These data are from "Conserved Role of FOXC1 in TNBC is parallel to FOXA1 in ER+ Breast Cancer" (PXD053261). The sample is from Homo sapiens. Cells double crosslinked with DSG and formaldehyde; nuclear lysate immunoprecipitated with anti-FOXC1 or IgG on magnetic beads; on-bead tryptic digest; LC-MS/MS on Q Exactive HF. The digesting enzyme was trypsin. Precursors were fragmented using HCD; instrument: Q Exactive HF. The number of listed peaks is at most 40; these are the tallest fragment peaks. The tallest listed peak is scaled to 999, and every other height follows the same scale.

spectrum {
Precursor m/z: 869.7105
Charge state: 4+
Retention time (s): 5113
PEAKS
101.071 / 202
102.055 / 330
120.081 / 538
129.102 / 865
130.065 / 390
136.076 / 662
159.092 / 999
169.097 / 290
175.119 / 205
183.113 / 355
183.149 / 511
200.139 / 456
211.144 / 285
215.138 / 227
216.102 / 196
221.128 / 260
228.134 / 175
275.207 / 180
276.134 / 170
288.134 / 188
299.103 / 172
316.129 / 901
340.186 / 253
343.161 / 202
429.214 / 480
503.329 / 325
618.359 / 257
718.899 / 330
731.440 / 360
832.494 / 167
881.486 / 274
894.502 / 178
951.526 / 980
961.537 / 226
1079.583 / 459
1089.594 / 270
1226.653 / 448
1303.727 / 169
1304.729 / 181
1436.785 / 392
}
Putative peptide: WELLQQM(ox)NVGTRPINLEPIFQGYIDSLKR via the M+1 peak
Conf.: moderate, 65%
Alternatives: WELLQQM(ox)N(deam)VGTRPINLEPIFQGYIDSLKR [very weak, 10%]; WELLQQM(ox)NVGTRPIN(deam)LEPIFQGYIDSLKR [very weak, 5%]
Measured neutral mass: 3474.813 Da (M+1 peak)
Fragment annotation (first sequence):
| m/z | ion |
|---|---|
| 175.119 | y1 |
| 503.329 | y4 |
| 618.359 | y5 |
| 731.440 | y6 |
| 894.502 | y7 |
| 951.526 | y8 |
| 1079.583 | y9 |
| 1226.653 | y10 |
| 1436.785 | y12 |
| 718.899 | y12(2+) |
| 316.129 | b2 |
| 429.214 | b3 |
| 200.139 | y3-NH3(2+) |
| 288.134 | a2 |
| 183.149 | internal-PI-CO |
| 211.144 | internal-PI |
| 228.134 | internal-IN |
| 276.134 | internal-FQ |
| 340.186 | internal-LEP |
| 101.071 | immonium Q |
| 102.055 | immonium E |
| 120.081 | immonium F |
| 136.076 | immonium Y |
| 159.092 | immonium W |